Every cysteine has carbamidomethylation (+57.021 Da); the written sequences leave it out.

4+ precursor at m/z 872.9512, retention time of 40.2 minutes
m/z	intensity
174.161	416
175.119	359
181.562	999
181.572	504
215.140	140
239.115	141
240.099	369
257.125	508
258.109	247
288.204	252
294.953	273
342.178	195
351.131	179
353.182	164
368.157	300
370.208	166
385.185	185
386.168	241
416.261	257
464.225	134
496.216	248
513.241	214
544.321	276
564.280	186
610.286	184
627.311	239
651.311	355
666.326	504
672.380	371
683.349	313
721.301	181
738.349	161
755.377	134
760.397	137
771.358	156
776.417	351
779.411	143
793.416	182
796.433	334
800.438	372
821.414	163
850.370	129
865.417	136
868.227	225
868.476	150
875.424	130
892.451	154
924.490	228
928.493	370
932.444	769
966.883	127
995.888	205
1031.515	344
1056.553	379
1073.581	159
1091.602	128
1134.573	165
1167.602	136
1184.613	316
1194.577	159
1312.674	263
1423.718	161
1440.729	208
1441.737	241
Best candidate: QQQQK(ac)LQEQQLQEQQLQQQQQQQQQLR 99%
Modifications: acetylation on K5 | Molecular formula: C143H238N50O52 | Monoisotopic mass: 3487.7516 Da | Precursor mass error: +6.9 ppm | Explained intensity: 49% | Backbone bonds with an ion: 17 of 26 | Neutral mass: 3487.776 Da | Order not fixed by the main ion series: E8-L16
Explained peaks: 175.119 = y1, 288.204 = y2, 416.261 = y3, 544.321 = y4, 672.380 = y5, 800.438 = y6, 928.493 = y7, 1056.553 = y8, 1184.613 = y9, 1312.674 = y10, 1440.729 = y11, 257.125 = b2, 385.185 = b3, 513.241 = b4, 683.349 = b5, 342.178 = b5++, 796.433 = b6, 924.490 = b7, 1423.718 = y11-NH3, 239.115 = b2-H2O, 240.099 = b2-NH3, 368.157 = b3-NH3, 496.216 = b4-NH3, 666.326 = b5-NH3, 779.411 = b6-NH3, 258.109 = int(QE), 370.208 = int(QQL), 386.168 = int(QEQ), 1441.737 = y11 13C

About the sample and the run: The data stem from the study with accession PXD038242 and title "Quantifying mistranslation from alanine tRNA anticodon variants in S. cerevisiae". The specimen is from Saccharomyces cerevisiae. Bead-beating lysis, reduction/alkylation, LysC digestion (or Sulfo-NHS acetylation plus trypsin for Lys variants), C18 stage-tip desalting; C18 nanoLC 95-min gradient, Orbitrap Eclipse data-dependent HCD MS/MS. Proteins were cut into peptides with trypsin. Instrument: Orbitrap Eclipse, HCD.